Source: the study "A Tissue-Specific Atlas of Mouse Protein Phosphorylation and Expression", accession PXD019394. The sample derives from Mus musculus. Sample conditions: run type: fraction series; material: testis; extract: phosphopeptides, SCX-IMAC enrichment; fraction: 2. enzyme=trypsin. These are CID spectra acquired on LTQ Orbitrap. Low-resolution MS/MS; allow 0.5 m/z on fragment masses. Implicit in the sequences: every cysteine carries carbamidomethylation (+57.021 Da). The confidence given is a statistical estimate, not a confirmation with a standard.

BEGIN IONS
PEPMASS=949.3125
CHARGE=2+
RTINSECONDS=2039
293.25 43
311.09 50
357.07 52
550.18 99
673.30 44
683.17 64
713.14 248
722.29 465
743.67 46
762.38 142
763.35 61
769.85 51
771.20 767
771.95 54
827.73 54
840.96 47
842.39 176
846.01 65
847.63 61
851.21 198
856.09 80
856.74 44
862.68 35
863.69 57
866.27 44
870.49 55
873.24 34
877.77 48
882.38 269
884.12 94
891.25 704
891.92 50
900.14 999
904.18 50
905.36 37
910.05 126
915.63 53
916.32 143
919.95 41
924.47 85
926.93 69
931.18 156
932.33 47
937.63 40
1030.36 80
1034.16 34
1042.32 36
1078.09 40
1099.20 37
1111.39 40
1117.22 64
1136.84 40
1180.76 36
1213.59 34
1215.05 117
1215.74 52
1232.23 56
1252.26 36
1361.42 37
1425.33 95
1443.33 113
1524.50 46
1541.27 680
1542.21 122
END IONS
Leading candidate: ADGIPNDSS[Phospho]DS[Phospho]EMEDR
ID confidence: 0.60
Not ruled out: ADGIPNDS[Phospho]SDS[Phospho]EMEDR (prob. 0.35); ADGIPNDS[Phospho]S[Phospho]DSEMEDR (prob. 0.05)
Same sequence; the site is what is uncertain.
Protein: 3'-5' RNA helicase YTHDC2 (Ythdc2, B2RR83)
Protein positions: 1097-1112
Taxon: Mus musculus
Neutral mass: 1896.610 Da
Peak labels, taking the likeliest candidate:
900.14 precursor-H3PO4^2
771.20 y12^2
1541.27 y12
722.29 y12-H3PO4^2
762.38 y12-H2O^2
1542.21 y12 isotope
1215.05 y9
1443.33 y12-H3PO4
550.18 y4 or b6-H2O
1030.36 y8-H3PO4
856.09 y14^2
846.01 y6
683.17 b7
1117.22 y9-H3PO4
1232.23 y10-H3PO4
827.73 y13^2
357.07 b4
1034.16 b10-H2O